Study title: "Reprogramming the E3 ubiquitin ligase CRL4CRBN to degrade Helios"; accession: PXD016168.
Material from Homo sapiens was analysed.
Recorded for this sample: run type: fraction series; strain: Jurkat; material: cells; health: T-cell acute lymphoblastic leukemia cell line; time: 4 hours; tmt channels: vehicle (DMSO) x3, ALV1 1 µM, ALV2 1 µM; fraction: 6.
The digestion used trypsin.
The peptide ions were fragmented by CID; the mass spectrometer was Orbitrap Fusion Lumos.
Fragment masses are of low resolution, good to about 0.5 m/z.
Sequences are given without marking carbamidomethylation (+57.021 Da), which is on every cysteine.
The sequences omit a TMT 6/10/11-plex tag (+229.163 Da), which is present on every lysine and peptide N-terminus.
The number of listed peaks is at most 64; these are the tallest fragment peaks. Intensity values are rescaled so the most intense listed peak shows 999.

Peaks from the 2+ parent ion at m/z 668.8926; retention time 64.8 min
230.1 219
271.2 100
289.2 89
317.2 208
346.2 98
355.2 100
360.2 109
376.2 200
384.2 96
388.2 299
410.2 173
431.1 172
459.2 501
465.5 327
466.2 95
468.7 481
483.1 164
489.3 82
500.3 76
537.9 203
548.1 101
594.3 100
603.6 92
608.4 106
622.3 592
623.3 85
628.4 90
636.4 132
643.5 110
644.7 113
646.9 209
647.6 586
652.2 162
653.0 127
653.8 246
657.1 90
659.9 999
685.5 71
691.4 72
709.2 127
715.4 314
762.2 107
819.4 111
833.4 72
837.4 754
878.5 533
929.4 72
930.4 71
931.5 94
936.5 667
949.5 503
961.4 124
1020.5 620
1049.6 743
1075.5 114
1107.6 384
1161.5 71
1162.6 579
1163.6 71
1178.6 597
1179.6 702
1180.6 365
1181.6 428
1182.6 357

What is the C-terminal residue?
Arginine, R.

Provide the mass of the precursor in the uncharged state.
1335.771 Da [(m/z − 1.00728) × 2].

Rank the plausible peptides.
SAAYSQVLLR - near certain

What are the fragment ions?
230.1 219 ?
271.2 100 y(2)-NH3
289.2 89 a(1)
317.2 208 b(1)
346.2 98 ?
355.2 100 ?
360.2 109 a(2)
376.2 200 ?
384.2 96 y(3)-NH3
388.2 299 b(2)
410.2 173 ?
431.1 172 ?
459.2 501 b(3)
465.5 327 ?
466.2 95 ?
468.7 481 ?
483.1 164 ?
489.3 82 ?
500.3 76 y(4)
537.9 203 ?
548.1 101 ?
594.3 100 a(4)
603.6 92 ?
608.4 106 ?
622.3 592 b(4)
623.3 85 b(4) 13C
628.4 90 y(5)
636.4 132 ?
643.5 110 ?
644.7 113 ?
646.9 209 ?
647.6 586 ?
652.2 162 ?
653.0 127 ?
653.8 246 ?
657.1 90 ?
659.9 999 precursor-H2O++
685.5 71 ?
691.4 72 b(5)-H2O
709.2 127 b(5)
715.4 314 y(6)
762.2 107 ?
819.4 111 b(6)-H2O
833.4 72 ?
837.4 754 b(6)
878.5 533 y(7)
929.4 72 ?
930.4 71 ?
931.5 94 y(8)-H2O
936.5 667 b(7)
949.5 503 y(8)
961.4 124 ?
1020.5 620 y(9)
1049.6 743 b(8)
1075.5 114 ?
1107.6 384 ?
1161.5 71 ?
1162.6 579 b(9)
1163.6 71 b(9) 13C
1178.6 597 ?
1179.6 702 ?
1180.6 365 ?
1181.6 428 ?
1182.6 357 ?

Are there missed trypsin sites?
None.